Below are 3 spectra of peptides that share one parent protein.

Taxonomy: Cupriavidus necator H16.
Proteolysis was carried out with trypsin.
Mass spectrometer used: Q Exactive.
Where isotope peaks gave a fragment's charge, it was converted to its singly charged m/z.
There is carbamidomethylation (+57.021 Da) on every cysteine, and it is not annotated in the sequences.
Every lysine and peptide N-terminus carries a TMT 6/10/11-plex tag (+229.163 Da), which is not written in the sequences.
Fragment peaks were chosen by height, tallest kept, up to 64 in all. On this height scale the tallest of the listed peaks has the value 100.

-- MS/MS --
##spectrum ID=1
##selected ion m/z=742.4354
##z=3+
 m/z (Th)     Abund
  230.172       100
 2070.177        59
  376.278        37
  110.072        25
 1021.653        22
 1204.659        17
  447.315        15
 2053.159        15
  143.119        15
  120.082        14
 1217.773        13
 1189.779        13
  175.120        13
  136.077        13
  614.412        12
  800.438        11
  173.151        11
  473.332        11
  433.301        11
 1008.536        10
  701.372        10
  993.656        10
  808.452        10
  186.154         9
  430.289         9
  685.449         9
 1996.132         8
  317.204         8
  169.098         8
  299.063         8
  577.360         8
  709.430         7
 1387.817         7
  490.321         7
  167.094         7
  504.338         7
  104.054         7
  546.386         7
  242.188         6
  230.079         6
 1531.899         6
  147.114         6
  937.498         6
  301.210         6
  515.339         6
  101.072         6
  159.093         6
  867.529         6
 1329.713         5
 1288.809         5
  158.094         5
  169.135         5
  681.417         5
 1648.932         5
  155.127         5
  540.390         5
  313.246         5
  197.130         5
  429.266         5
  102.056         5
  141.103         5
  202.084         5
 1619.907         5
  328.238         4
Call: SLFSKPVAENGFNK 0.99
What each peak is: 376.278 = y1+, 490.321 = y2+, 808.452 = y5+, 937.498 = y6+, 1008.536 = y7+, 1204.659 = y9+, 317.204 = b1+, 430.289 = b2+, 577.360 = b3+, 1021.653 = b5+, 1217.773 = b7+, 1288.809 = b8+, 709.430 = b9++, 1531.899 = b10+, 993.656 = a5+, 1189.779 = a7+, 102.056 = imm. E, 120.082 = imm. F, 230.172 = cleaved tag

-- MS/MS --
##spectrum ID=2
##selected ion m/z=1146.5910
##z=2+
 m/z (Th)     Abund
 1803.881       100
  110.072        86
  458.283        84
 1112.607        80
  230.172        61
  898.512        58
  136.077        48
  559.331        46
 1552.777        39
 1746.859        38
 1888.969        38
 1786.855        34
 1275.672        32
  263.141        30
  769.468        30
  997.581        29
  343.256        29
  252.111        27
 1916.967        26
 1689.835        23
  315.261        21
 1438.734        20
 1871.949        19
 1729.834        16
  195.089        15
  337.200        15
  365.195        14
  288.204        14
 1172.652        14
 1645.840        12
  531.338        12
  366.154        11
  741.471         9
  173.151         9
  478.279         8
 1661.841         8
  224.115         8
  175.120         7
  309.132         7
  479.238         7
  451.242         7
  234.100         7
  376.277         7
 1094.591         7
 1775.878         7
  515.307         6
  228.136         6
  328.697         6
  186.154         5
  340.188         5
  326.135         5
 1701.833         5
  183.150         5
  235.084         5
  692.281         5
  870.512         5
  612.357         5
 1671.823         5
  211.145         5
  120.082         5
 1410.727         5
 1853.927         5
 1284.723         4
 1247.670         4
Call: IDTPIEVDYYNHGGILPF 0.99
What each peak is: 263.141 = y2+, 343.256 = b1+, 458.283 = b2+, 559.331 = b3+, 769.468 = b5+, 898.512 = b6+, 997.581 = b7+, 1112.607 = b8+, 1275.672 = b9+, 1438.734 = b10+, 1552.777 = b11+, 1689.835 = b12+, 1746.859 = b13+, 1803.881 = b14+, 1916.967 = b15+, 1094.591 = b8-H2O+, 1671.823 = b12-H2O+, 1729.834 = b13-NH3+, 1786.855 = b14-NH3+, 315.261 = a1+, 531.338 = a3+, 741.471 = a5+, 870.512 = a6+, 1247.670 = a9+, 1661.841 = a12+, 1775.878 = a14+, 1888.969 = a15+, 183.150 = int PI-CO, 195.089 = int HG, 211.145 = int PI, 224.115 = int NH-CO, 228.136 = int GGI, 252.111 = int NH, 309.132 = int NHG, 340.188 = int PIE, 365.195 = int HGGI, 366.154 = int NHGG, 110.072 = imm. H, 120.082 = imm. F, 136.077 = imm. Y, 230.172 = cleaved tag

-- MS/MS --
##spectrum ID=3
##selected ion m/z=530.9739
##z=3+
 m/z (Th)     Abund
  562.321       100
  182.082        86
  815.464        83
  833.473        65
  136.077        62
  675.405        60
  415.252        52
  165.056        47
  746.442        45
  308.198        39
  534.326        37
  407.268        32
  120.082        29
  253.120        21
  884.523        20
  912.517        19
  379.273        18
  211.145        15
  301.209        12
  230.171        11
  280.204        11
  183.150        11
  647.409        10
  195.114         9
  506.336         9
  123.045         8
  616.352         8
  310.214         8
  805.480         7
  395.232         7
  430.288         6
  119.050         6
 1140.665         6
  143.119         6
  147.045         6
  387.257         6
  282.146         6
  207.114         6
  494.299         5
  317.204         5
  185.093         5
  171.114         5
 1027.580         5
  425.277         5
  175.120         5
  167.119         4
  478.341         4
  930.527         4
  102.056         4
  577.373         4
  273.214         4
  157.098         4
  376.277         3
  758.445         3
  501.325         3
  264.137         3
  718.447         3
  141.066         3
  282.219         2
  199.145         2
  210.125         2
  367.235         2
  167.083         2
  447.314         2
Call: ANFLASPPLVVAY 0.99
What each peak is: 182.082 = y1+, 253.120 = y2+, 758.445 = y7+, 301.209 = b1+, 415.252 = b2+, 562.321 = b3+, 675.405 = b4+, 746.442 = b5+, 833.473 = b6+, 930.527 = b7+, 1027.580 = b8+, 1140.665 = b9+, 815.464 = b6-H2O+, 912.517 = b7-H2O+, 273.214 = a1+, 387.257 = a2+, 534.326 = a3+, 647.409 = a4+, 718.447 = a5+, 805.480 = a6+, 143.119 = int VA-CO, 157.098 = int SP-CO, 167.083 = int SP-H2O, 167.119 = int PP-CO, 171.114 = int VA, 183.150 = int PL-CO, 185.093 = int SP, 195.114 = int PP, 199.145 = int VV, 211.145 = int PL, 264.137 = int SPP-H2O, 282.146 = int SPP, 308.198 = int PPL, 310.214 = int PLV, 395.232 = int SPPL, 407.268 = int PPLV, 506.336 = int PPLVV, 577.373 = int PPLVVA, 120.082 = imm. F, 136.077 = imm. Y, 230.171 = cleaved tag

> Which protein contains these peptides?
Aconitate hydratase (acnA, Q0K8F1).

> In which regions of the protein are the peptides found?
SLFSKPVAENGFNK (393-406), ANFLASPPLVVAY (547-559), IDTPIEVDYYNHGGILPF (876-893).

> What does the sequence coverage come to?
Of 901 residues, they cover 45 (5%).